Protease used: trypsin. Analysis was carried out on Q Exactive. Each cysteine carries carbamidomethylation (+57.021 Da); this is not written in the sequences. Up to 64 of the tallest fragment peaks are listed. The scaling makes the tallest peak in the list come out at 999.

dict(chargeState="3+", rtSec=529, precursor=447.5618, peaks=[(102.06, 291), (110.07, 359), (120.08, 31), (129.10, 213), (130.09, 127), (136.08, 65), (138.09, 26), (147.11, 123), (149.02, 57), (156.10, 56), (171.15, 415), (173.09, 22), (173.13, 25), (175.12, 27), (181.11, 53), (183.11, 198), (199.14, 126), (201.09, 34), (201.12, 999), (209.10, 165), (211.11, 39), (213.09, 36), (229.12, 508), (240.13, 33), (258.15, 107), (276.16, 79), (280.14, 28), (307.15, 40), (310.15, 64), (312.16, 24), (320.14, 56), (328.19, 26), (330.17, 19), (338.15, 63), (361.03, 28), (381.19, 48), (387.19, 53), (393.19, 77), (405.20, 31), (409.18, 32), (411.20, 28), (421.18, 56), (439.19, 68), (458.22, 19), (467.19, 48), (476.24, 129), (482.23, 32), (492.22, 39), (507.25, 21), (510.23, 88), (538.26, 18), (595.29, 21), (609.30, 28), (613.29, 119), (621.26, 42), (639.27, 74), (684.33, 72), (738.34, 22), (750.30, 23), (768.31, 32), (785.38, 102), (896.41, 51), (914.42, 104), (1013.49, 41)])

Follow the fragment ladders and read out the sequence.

Precursor record: m/z 447.5618 | charge 3+ | neutral mass 1339.664 Da.

y series read C-terminus first; origin at water plus a proton (19.018):
y1 147.11: +128.09 = K
y2 276.16: +129.05 = E
y3 405.20: +129.04 = E
y4 476.24: +71.04 = A
y5 613.29: +137.05 = H
y6 684.33: +71.04 = A
y7 785.38: +101.05 = T
y8 914.42: +129.04 = E
y9 1013.49: +99.07 = V
What is left from the last y ion to MH+: 327.18 = an unassigned stretch

b-ion ladder, read starting at the N-terminus, from a single proton (1.007):
b2 229.12: +228.11 = a mass that would fit D + L/I, or E + V, or M + P
b3 328.19: +99.07 = V

Sequence with mass gaps: [gap 228.11]VVETAHAEEK.

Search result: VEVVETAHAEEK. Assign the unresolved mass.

228.11: VE, 228.111 by calculation
The peptide's calculated mass is 1339.662 Da.

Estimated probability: 0.99
Assigned peaks: y1 147.11 | y2 276.16 | y3 405.20 | y4 476.24 | y5 613.29 | y5++ 307.15 | y6 684.33 | y7 785.38 | y7++ 393.19 | y8 914.42 | y9 1013.49 | y9++ 507.25 | b2 229.12 | b3 328.19 | y1-H2O 129.10 | y1-NH3 130.09 | y2-H2O 258.15 | y3-H2O 387.19 | y4-H2O 458.22 | y5-H2O 595.29 | y8-H2O 896.41 | b2-H2O 211.11 | a2 201.12 | internal VV-CO 171.15 | internal TA 173.09 | internal AH-CO 181.11 | internal VV 199.14 | internal AE 201.09 | internal AH 209.10 | internal AHA 280.14 | internal TAH 310.15 | internal VET-H2O 312.16 | internal HAE-H2O 320.14 | internal VET 330.17 | internal HAE 338.15 | internal TAHA 381.19 | internal AHAE 409.18 | internal ETAH 439.19 | internal HAEE 467.19 | immonium E 102.06 | immonium H 110.07